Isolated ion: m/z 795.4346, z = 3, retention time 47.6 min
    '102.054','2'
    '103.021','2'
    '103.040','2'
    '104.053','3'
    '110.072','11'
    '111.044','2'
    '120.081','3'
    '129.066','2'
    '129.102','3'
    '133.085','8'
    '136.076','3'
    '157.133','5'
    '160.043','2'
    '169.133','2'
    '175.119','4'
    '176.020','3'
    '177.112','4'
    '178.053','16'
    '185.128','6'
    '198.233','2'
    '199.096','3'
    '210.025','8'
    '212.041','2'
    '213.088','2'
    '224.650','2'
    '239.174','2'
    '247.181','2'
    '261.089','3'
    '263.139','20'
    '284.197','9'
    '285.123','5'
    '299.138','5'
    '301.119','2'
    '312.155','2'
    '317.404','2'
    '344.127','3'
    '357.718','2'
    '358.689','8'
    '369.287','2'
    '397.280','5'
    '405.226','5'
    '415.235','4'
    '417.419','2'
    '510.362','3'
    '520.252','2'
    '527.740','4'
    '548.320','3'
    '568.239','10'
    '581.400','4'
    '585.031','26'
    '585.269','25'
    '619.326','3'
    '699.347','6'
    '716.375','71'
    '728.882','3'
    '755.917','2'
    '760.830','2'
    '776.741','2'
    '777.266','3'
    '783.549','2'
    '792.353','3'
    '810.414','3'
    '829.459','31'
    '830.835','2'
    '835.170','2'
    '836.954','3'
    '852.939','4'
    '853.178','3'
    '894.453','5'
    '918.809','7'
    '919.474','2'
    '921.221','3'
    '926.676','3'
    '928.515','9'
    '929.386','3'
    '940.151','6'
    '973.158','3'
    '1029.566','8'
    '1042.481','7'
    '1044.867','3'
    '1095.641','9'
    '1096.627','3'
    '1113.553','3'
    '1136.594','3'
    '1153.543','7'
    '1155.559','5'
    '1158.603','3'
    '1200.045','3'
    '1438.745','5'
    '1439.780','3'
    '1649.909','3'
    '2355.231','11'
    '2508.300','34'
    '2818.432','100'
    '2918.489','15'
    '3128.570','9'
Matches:
1. ALVILAKGAEEMETVIPVDVMR, 0.99
Error: -1.5 ppm; Bonds covered: 15 of 21; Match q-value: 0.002; Source protein: Parkinson disease protein 7 (PARK7, Q99497); Protein positions: 6-27; Observed mass: 2383.282 Da; Order taken from the database: A1-L2, K7-E11, V20-M21
Explained peaks:
102.05,Imm-E
104.05,Imm-M
157.13,a2+
175.12,y1+
185.13,b2+
284.20,b3+
312.16,int. PVD
358.69,y6++
369.29,a4+
397.28,b4+
405.23,y3+
415.24,y7++
510.36,b5+
520.25,y4+
548.32,b11++
581.40,b6+
619.33,y5+
699.35,y6-NH3+
716.38,y6+
728.88,b14++
829.46,y7+
928.52,y8+
1029.57,y9+
1095.64,b11+
1158.60,y10+
1438.75,b14-H2O+

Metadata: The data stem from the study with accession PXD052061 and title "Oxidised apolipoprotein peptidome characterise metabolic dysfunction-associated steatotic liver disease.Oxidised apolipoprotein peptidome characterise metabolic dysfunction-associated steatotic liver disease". The biological source of the sample is Homo sapiens. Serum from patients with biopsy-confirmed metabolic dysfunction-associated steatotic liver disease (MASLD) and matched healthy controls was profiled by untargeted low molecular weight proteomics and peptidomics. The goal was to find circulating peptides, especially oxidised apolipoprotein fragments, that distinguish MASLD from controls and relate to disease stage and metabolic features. Experimental condition: material: serum. No digest: the peptides were measured without adding a protease. The instrument used was Q Exactive.